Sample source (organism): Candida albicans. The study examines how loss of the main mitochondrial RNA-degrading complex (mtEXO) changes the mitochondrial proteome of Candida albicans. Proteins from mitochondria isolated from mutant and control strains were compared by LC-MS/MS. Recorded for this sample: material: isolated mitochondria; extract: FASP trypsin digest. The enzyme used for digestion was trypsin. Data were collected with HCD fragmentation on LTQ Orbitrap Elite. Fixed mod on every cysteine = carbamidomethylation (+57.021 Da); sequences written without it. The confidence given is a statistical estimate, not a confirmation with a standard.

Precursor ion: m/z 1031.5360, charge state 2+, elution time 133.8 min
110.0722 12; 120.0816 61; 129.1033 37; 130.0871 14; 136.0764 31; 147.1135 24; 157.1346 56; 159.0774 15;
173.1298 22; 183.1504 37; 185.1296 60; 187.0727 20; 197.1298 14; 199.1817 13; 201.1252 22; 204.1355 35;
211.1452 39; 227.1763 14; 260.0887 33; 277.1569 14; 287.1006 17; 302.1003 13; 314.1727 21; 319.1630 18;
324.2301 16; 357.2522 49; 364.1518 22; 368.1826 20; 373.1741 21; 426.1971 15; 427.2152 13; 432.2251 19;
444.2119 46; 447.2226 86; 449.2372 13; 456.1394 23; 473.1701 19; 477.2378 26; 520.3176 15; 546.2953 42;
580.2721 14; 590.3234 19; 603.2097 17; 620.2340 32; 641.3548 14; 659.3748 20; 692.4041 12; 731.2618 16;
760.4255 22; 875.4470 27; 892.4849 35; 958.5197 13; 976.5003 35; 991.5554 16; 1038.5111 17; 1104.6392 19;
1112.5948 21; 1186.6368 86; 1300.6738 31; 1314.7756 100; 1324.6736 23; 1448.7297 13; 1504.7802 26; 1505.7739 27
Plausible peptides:
* DADGNFQPILVAETAYPIK (99%)
Modifications: none
Elemental formula: C94H144N22O30
Calculated mass: 2061.0419 Da
Mass error: +7.5 ppm
Share of listed intensity explained: 36%
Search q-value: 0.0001
Organism: Candida albicans
Neutral mass: 2061.057 Da
What each peak is:
- 147.1135: y1
- 357.2522: y3
- 520.3176: y4
- 692.4041: y6
- 892.4849: y8
- 991.5554: y9
- 1104.6392: y10
- 1314.7756: y12
- 187.0727: b2
- 302.1003: b3
- 473.1701: b5
- 620.2340: b6
- 129.1033: y1-18
- 130.0871: y1-17
- 456.1394: b5-17
- 603.2097: b6-17
- 731.2618: b7-17
- 159.0774: a2
- 287.1006: DGN internal
- 324.2301: PIL internal
- 373.1741: AETA internal
- 120.0816: immonium F
- 136.0764: immonium Y